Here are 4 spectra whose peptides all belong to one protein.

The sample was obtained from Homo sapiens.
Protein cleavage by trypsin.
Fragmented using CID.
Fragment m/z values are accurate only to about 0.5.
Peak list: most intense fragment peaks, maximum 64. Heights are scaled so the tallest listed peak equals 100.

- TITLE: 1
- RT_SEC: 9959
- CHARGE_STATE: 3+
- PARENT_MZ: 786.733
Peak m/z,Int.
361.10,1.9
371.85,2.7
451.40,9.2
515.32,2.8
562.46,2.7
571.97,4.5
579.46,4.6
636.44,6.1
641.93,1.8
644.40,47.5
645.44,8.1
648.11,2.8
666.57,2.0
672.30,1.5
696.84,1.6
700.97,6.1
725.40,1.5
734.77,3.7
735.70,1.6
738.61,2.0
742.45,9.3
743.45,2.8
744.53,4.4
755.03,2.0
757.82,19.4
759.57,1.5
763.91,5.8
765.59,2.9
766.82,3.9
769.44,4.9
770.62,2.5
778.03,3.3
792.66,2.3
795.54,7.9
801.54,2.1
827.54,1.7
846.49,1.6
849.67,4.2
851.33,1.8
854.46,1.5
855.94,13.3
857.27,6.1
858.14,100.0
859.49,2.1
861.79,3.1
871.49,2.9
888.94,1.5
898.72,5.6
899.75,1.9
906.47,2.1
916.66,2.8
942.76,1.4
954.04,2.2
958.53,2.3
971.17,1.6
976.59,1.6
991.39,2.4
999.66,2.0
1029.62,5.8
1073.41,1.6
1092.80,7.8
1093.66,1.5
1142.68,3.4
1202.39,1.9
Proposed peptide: (+304.21)-GDEYFILEESNLPWWR [confident]
Peak labels:
ion	m/z
y4	644.40
y6	871.49
y7	958.53
y12++	795.54
b4	769.44
b6	1029.62
b7	1142.68
b8++	636.44
b9++	700.97
b10++	744.53
b11++	801.54
b12++	858.14
b13++	906.47
y4 isotope	645.44
b4 isotope	770.62

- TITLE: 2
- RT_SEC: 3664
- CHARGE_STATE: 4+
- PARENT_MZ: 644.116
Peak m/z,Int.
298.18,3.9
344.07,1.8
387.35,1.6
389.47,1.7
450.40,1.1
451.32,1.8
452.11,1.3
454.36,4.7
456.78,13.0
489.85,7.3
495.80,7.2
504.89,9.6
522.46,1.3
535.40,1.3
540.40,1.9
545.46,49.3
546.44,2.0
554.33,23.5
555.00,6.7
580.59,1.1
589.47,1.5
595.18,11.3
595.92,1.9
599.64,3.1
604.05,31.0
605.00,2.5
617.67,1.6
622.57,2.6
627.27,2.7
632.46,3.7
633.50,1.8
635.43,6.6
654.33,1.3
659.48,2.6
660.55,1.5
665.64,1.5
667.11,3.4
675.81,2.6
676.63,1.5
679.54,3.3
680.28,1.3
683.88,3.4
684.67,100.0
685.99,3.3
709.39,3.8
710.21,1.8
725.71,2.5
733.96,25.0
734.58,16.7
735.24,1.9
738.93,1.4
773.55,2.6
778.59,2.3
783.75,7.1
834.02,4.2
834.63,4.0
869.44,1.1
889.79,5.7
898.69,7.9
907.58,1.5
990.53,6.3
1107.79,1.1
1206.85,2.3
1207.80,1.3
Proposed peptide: (+304.21)-ITC(+57.02)VETVVPEK(+304.21)NPPPER [confident]
Peak labels:
ion	m/z
y5	595.18
y5++	298.18
y6	709.39
y9++	684.67
y9+++	456.78
y10++	733.96
y11++	783.75
y12++	834.02
y13++	898.69
b3	679.54
b4	778.59
b6++	504.89
b7++	554.33
b8	1206.85
b8++	604.05
y6 isotope	710.21
b8 isotope	1207.80

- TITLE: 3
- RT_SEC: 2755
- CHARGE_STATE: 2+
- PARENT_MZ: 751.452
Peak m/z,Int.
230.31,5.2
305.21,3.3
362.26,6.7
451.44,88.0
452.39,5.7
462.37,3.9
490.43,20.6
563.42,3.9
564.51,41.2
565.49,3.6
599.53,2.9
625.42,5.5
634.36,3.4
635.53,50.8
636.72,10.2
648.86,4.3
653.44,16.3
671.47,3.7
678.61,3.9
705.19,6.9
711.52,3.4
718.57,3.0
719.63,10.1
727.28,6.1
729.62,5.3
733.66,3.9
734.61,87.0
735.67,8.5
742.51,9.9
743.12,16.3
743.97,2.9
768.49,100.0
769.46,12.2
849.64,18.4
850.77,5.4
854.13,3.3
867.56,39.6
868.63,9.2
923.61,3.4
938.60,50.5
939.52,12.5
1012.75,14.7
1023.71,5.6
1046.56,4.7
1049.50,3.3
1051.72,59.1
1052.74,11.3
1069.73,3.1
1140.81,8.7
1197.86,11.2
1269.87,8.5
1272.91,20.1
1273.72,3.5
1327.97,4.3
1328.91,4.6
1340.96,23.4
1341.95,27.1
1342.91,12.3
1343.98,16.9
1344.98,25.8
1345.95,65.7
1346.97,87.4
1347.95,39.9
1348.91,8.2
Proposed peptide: (+304.21)-GQYDVAIK(+304.21) [confident]
Peak labels:
ion	m/z
y1	451.44
y2	564.51
y3	635.53
y4	734.61
y5	849.64
y6	1012.75
y7	1140.81
b1	362.26
b2	490.43
b3	653.44
b4	768.49
b5	867.56
b6	938.60
b7	1051.72
a2	462.37
a3	625.42
a7	1023.71
parent-H2O++	742.51
y1 isotope	452.39
y2 isotope	565.49
y3 isotope	636.72
y4 isotope	735.67
b4 isotope	769.46
y5 isotope	850.77
b5 isotope	868.63
b6 isotope	939.52
b7 isotope	1052.74

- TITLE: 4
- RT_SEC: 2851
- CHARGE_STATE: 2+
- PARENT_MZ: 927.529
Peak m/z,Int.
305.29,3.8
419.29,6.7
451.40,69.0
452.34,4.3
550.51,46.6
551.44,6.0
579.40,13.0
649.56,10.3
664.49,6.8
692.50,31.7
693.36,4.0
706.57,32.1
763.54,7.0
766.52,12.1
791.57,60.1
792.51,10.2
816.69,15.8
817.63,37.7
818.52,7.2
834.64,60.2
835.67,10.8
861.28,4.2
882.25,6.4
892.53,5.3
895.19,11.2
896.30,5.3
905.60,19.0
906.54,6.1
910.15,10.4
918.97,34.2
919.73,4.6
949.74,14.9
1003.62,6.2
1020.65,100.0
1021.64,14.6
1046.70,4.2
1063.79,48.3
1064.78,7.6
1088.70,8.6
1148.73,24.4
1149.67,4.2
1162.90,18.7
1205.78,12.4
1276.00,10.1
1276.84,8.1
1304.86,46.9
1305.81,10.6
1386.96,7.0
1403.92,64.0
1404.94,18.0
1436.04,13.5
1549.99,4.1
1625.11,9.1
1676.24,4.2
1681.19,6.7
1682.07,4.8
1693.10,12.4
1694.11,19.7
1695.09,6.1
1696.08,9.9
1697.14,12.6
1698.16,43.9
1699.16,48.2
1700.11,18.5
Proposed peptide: (+304.21)-NC(+57.02)LVNDQGVVK(+304.21) [confident]
Peak labels:
ion	m/z
y1	451.40
y2	550.51
y3	649.56
y4	706.57
y5	834.64
y6	949.74
y7	1063.79
y8	1162.90
y9	1276.00
y10	1436.04
b1	419.29
b2	579.40
b3	692.50
b4	791.57
b5	905.60
b6	1020.65
b7	1148.73
b8	1205.78
b9	1304.86
b10	1403.92
y5-H2O	816.69
y5-NH3	817.63
y7-NH3	1046.70
b6-NH3	1003.62
b10-NH3	1386.96
a3	664.49
a4	763.54
parent-H2O++	918.97
y1 isotope	452.34
b3 isotope	693.36
b4 isotope	792.51
y5-NH3 isotope	818.52
y5 isotope	835.67
b5 isotope	906.54
b6 isotope	1021.64
y7 isotope	1064.78
b7 isotope	1149.67
y9 isotope	1276.84
b9 isotope	1305.81
b10 isotope	1404.94

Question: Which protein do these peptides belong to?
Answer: Tyrosine-protein kinase BTK (BTK, Q06187).

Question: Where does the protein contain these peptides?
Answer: ITCVETVVPEKNPPPER (61-77), GDEYFILEESNLPWWR (238-253), GQYDVAIK (423-430), NCLVNDQGVVK (526-536).

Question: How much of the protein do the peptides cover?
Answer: The sequence coverage is 52 of 659 residues, equal to 8%.